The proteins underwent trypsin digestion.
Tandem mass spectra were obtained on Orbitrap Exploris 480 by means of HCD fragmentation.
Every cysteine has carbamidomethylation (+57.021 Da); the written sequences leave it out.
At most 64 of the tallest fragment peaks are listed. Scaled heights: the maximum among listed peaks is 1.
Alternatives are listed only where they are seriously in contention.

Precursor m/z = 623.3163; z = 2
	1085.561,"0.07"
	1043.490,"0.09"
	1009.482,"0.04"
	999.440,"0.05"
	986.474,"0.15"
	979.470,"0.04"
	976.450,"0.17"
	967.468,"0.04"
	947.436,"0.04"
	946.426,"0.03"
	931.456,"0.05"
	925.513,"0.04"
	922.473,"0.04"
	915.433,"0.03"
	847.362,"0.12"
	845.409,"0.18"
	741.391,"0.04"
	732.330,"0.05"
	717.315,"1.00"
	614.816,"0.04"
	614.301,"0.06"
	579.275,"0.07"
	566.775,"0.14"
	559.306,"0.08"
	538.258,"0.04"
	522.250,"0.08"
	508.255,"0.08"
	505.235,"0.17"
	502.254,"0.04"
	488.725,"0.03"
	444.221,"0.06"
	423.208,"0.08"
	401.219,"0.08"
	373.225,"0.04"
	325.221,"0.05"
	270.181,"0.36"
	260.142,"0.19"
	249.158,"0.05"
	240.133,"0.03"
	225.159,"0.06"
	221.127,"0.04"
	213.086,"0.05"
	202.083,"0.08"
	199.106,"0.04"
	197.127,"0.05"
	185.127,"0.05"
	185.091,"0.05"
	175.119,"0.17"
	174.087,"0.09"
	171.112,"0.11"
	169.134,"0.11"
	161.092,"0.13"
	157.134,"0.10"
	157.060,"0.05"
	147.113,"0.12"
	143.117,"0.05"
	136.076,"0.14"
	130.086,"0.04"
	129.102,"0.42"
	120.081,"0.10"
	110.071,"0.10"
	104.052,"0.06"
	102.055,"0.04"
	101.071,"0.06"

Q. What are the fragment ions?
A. immonium E (102.055); immonium M (104.052); a2 (143.117); b2 (171.112); y1 (175.119); internal PD-28 (185.091); internal GSG (202.083); internal PD (213.086); internal MK (260.142); b3 (270.181); a4 (373.225); b4 (401.219); y8^2 (423.208); y9^2 (488.725); y5 (505.235); y10^2 (538.258); y11^2 (566.775); y7 (717.315); b7 (741.391); y8 (845.409); y9 (976.450)

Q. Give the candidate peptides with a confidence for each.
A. IGVMKPDGSGER, 99%

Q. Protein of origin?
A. Tol-Pal system protein TolB (tolB, Q1MC72, Rhizobium johnstonii), residues 361 to 372; it is shared, with other genes numbering 1.

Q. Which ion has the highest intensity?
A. The peak at m/z 717.315 belongs to y7, i.e. the last 7 residues (PDGSGER), charge 1+.

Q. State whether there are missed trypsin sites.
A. None present.